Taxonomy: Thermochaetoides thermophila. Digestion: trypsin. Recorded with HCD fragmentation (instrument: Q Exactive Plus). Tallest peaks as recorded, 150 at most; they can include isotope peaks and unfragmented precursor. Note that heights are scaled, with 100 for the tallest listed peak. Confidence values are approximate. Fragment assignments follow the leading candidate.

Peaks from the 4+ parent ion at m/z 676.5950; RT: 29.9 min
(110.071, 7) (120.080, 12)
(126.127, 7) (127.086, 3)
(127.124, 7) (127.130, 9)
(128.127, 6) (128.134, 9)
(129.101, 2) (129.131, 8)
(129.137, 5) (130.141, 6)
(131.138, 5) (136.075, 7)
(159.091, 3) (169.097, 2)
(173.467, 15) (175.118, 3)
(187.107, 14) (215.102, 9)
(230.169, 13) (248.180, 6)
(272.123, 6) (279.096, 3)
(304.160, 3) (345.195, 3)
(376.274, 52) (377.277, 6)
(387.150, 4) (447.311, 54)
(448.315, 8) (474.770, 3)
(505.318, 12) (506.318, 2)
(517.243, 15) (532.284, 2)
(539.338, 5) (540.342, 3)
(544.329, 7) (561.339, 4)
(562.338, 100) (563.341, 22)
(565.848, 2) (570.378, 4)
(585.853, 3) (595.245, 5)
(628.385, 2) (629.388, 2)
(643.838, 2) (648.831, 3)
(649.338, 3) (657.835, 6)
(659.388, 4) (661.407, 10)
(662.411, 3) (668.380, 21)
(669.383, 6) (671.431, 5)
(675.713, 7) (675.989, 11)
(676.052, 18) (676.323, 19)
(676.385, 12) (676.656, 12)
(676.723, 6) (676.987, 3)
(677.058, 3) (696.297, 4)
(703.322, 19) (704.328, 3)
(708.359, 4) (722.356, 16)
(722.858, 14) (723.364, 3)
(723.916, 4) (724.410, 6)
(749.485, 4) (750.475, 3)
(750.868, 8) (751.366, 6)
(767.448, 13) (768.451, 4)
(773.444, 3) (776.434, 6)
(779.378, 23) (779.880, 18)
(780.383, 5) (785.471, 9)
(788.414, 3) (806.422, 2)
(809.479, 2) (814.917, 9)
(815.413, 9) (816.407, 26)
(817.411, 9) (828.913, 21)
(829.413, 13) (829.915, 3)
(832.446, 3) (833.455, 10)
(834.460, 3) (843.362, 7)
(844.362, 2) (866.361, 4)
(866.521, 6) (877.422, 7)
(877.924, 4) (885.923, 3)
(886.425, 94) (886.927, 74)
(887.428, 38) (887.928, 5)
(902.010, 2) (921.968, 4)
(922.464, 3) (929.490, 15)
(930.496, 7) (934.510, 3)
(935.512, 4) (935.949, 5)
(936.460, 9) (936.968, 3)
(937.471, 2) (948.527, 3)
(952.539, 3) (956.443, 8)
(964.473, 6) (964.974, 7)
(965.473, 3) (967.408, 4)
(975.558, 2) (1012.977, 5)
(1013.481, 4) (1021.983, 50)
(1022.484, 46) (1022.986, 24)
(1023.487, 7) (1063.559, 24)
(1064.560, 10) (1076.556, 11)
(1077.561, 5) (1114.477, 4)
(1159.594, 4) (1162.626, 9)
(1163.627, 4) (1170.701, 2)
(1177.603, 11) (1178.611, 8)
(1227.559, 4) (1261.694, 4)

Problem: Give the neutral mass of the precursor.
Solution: 2702.351 Da, obtained as 4 × (m/z − 1.00728).

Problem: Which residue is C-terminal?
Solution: Lysine (K).

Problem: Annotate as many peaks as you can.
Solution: y1 at 376.274 | y2 at 447.311 | y3 at 562.338 | y4 at 661.407 | y5 at 776.434 | y6 at 833.455 | b1 at 345.195 | b3 at 517.243 | b4 at 703.322 | b5 at 816.407 | b6 at 929.490 | b7 at 1076.556 | b8 at 1177.603 | b9++ at 657.835 | b10++ at 722.356 | b11++ at 750.868 | b12++ at 779.378 | b13++ at 828.913 | b14++ at 886.425 | b16++ at 964.473 | b17++ at 1021.983 | y3-H2O at 544.329 | b8-H2O at 1159.594 | b9-H2O++ at 648.831 | b14-H2O++ at 877.422 | b17-H2O++ at 1012.977 | a5 at 788.414 | int. VD-CO at 187.107 | int. VD at 215.102 | int. GVD at 272.123 | int. DVGD at 387.150 | Imm-H at 110.071 | Imm-F at 120.080 | Imm-W at 159.091 | tag ion at 230.169 | reporter ion at 126.127 | reporter ion at 127.124 | reporter ion at 127.130 | reporter ion at 128.127 | reporter ion at 128.134 | reporter ion at 129.131 | reporter ion at 129.137 | reporter ion at 130.141 | reporter ion at 131.138 | y1 M+1 at 377.277 | y2 M+1 at 448.315 | y3 M+1 at 563.341 | b9-H2O++ M+1 at 649.338 | y4 M+1 at 662.411 | b4 M+1 at 704.328 | b10++ M+1 at 722.858 | b10++ M+2 at 723.364 | b11++ M+1 at 751.366 | b12++ M+1 at 779.880 | b12++ M+2 at 780.383 | b5 M+1 at 817.411 | b13++ M+1 at 829.413 | b13++ M+2 at 829.915 | y6 M+1 at 834.460 | b14-H2O++ M+1 at 877.924 | b14++ M+1 at 886.927 | b14++ M+2 at 887.428 | b14++ M+3 at 887.928 | b6 M+1 at 930.496 | b16++ M+1 at 964.974 | b16++ M+2 at 965.473 | b17-H2O++ M+1 at 1013.481 | b17++ M+1 at 1022.484 | b17++ M+2 at 1022.986 | b17++ M+3 at 1023.487 | b7 M+1 at 1077.561 | b8 M+1 at 1178.611

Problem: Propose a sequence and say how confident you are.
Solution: [+229.1629]-DGDWILFTHEGGVDVGDVDAK[+229.1629] (99%)